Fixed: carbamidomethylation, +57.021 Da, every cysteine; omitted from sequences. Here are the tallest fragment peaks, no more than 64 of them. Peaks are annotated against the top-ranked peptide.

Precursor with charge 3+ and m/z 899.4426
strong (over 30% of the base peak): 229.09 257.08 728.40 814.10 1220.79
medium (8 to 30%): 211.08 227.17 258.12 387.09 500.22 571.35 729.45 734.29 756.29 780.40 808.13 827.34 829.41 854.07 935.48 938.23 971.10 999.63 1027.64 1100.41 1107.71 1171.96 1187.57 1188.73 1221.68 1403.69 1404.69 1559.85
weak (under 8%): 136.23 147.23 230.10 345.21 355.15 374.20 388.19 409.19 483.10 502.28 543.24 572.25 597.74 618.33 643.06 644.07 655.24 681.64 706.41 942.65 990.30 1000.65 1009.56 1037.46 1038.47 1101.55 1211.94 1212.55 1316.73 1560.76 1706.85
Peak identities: 147.23 [y1] | 374.20 [y3] | 502.28 [y4] | 728.40 [y6] | 829.41 [y7] | 942.65 [y8] | 999.63 [y9] | 500.22 [y9^2] | 1100.41 [y10] | 1187.57 [y11] | 1316.73 [y12] | 1403.69 [y13] | 1559.85 [y15] | 780.40 [y15^2] | 1706.85 [y16] | 854.07 [y16^2] | 935.48 [y17^2] | 971.10 [y18^2] | 1027.64 [y19^2] | 1107.71 [y20^2] | 1171.96 [y21^2] | 1220.79 [y22^2] | 814.10 [y22^3] | 257.08 [b2] | 483.10 [b4] | 756.29 [b6] | 827.34 [b7] | 990.30 [b8] | 597.74 [b10^2] | 229.09 [a2] | 136.23 [immonium Y] | 729.45 [y6 isotope] | 1000.65 [y9 isotope] | 1101.55 [y10 isotope] | 1188.73 [y11 isotope] | 1404.69 [y13 isotope] | 1560.76 [y15 isotope]
Putative IDs:
* (+26.02)-ETPECLAYFGVSESTGLTPEQVKK (fairly confident, 85%)
Modified residues: an acetaldehyde adduct on the N-terminus
From protein: Calcium-transporting ATPase (atp2a1, Q642Z0)
Neutral mass: 2695.306 Da
Residues the ladder does not order: E1-T2, P19-E20, V22-K23

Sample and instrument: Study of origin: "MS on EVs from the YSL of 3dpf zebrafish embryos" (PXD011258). Origin (species): Danio rerio. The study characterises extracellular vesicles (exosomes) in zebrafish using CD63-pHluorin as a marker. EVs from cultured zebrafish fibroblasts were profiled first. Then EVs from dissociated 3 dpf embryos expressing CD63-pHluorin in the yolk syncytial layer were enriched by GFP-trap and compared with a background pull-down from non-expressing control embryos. Conditions of this sample: material: extracellular vesicles. Peptides were produced with trypsin as the protease. For these measurements the instrument was LTQ Orbitrap and fragmentation was done by HCD. Fragment masses are of low resolution, good to about 0.5 m/z.